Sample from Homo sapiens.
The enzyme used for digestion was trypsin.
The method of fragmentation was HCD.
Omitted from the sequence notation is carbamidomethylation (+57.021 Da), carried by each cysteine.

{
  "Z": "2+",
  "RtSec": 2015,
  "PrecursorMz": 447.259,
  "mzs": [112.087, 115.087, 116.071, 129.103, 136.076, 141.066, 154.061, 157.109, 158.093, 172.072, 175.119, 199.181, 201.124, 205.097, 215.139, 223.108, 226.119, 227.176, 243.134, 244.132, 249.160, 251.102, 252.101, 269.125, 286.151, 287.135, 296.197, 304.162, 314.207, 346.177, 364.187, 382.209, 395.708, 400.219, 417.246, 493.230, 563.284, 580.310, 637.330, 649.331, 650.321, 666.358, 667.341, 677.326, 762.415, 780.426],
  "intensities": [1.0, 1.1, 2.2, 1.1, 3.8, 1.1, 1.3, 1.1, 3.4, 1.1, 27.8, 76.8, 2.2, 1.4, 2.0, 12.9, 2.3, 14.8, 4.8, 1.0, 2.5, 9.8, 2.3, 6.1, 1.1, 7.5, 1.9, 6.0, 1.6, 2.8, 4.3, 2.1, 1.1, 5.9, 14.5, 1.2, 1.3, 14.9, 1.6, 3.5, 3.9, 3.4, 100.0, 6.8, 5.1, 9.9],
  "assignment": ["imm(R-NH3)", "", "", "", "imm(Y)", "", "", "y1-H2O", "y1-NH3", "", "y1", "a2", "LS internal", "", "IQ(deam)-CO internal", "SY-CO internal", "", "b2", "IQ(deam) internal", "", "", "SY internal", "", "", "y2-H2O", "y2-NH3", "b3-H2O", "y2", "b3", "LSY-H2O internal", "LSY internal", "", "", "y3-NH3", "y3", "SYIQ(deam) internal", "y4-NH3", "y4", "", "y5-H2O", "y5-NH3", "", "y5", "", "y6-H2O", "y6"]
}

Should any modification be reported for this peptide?
Yes, the following: deamidation on Q6.

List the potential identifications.
#1 LLSYIQ(deam)R: 99%

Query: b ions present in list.
b2 and b3.

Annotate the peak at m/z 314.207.
The ion b3 gives the peak at m/z 314.207; it corresponds to the first 3 residues (LLS), charge 1+.